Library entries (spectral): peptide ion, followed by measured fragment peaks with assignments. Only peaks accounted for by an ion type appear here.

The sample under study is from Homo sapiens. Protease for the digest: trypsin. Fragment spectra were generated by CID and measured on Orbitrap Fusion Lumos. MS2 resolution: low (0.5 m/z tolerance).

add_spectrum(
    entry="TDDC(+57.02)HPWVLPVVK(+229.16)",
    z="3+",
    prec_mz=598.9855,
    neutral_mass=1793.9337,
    peak_mz=np.array([336.29, 376.30, 392.80, 475.42, 476.34, 506.27, 553.84, 562.88, 574.46, 584.02, 611.37, 629.32, 651.96, 660.97, 671.51, 672.47, 710.46, 784.59, 789.99, 1011.45, 1012.43, 1124.57, 1125.58]),
    y=np.array([100.0, 32.3, 18.9, 73.0, 4.5, 5.1, 20.6, 79.3, 16.7, 5.5, 15.3, 1.6, 3.0, 47.9, 75.6, 5.2, 33.1, 1.9, 3.1, 14.6, 2.5, 66.6, 10.1]),
    label=["y4 2+", "y1", "y5 2+", "y2", "y2 iso1", "b8 2+", "b9-H2O 2+", "b9 2+", "y3", "y8 2+", "b10 2+", "b5", "b11-H2O 2+", "b11 2+", "y4", "y4 iso1", "b12 2+", "y5", "y11 2+", "b8", "b8 iso1", "b9", "b9 iso1"]
)
Certainty: firm

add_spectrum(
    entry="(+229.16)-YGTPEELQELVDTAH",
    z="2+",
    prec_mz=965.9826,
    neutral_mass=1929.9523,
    peak_mz=np.array([328.22, 443.22, 542.32, 551.36, 655.45, 777.53, 906.49, 912.63, 913.55, 957.09, 1019.61, 1147.60, 1276.64, 1380.70, 1389.77, 1488.85, 1603.80, 1704.85, 1757.88, 1775.93]),
    y=np.array([2.5, 2.9, 2.7, 6.7, 2.1, 3.4, 8.6, 100.0, 2.2, 4.8, 10.5, 6.6, 9.6, 6.5, 9.1, 13.4, 12.0, 5.8, 6.6, 13.9]),
    label=["y3", "y4", "y5", "b3", "y6", "b5", "b6", "y8", "y8 iso1", "parent-H2O 2+", "b7", "b8", "b9", "y12", "b10", "b11", "b12", "b13", "b14-H2O", "b14"]
)
Certainty: firm

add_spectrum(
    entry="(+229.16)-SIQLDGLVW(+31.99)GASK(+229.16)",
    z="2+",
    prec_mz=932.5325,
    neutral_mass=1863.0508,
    peak_mz=np.array([376.33, 558.45, 591.40, 774.53, 786.51, 791.49, 792.46, 809.44, 843.54, 908.76, 956.66, 1055.71, 1061.60, 1078.63]),
    y=np.array([20.1, 21.0, 31.4, 23.6, 100.0, 58.8, 86.4, 20.2, 27.1, 27.3, 31.4, 81.3, 26.0, 55.4]),
    label=["y1", "b3", "y4", "y12 2+", "b5", "y5-H2O", "y5-NH3", "y5", "b6", "y6", "b7", "b8", "y8-NH3", "y8"]
)
Certainty: good

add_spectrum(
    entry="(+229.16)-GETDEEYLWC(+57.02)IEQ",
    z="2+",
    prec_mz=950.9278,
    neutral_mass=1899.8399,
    peak_mz=np.array([389.13, 549.27, 735.34, 761.33, 848.50, 890.44, 1011.52, 1053.51, 1140.58, 1166.57, 1167.50, 1352.69, 1353.74, 1512.70, 1625.78, 1626.65, 1754.82]),
    y=np.array([3.8, 35.5, 41.5, 4.1, 9.8, 11.7, 8.8, 18.6, 3.3, 63.7, 5.8, 100.0, 4.6, 16.1, 39.9, 3.9, 9.6]),
    label=["y3", "y4", "y5", "b5", "y6", "b6", "y7", "b7", "y8", "b8", "b8 iso1", "b9", "b9 iso1", "b10", "b11", "b11 iso1", "b12"]
)
Certainty: firm